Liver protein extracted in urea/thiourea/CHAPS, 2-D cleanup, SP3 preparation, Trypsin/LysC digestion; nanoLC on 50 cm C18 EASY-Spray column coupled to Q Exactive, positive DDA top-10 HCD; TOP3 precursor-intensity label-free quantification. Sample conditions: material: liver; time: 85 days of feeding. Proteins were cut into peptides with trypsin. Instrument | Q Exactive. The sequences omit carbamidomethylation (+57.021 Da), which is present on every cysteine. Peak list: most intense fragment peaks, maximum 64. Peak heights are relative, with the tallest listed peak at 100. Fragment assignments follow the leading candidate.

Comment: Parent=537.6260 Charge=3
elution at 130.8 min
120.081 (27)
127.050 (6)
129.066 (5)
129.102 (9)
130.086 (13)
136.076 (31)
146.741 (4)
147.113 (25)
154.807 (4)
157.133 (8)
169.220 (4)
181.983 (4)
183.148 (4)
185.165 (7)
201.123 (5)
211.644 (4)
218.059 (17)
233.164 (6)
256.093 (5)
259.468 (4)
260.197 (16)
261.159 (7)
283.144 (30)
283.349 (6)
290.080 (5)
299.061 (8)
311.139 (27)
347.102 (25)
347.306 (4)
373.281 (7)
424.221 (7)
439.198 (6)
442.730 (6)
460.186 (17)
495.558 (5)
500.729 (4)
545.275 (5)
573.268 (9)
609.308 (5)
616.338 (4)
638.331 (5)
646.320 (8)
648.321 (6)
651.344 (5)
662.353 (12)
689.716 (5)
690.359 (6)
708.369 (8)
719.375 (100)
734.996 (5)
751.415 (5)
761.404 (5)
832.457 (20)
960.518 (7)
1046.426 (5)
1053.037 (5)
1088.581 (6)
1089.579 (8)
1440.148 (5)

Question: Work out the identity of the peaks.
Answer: {"y1": 147.113, "y2": 260.197, "y3": 373.281, "y5": 662.353, "y6": 719.375, "y7": 832.457, "y9": 960.518, "y11": 1088.581, "b2": 311.139, "b3": 424.221, "b6": 651.344, "b7": 708.369, "y1-H2O": 129.102, "y1-NH3": 130.086, "b7-H2O": 690.359, "b8-H2O": 761.404, "a2": 283.144, "internal GA": 129.066, "internal GC": 218.059, "internal FL-CO": 233.164, "internal FL": 261.159, "internal CE": 290.080, "internal GCE": 347.102, "internal IGCE": 460.186, "F immonium": 120.081, "Y immonium": 136.076, "y11 M+1": 1089.579}

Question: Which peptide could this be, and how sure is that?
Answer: YFLVGAGAIGCELLK, 99%

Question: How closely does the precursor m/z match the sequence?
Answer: The mass error is +1.5 ppm, as the calculated m/z is 537.6252.

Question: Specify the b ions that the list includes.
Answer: b2, b3, b6 and b7.

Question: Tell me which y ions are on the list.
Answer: y1, y2, y3, y5, y6, y7, y9 and y11.

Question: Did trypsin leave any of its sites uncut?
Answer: The peptide contains none.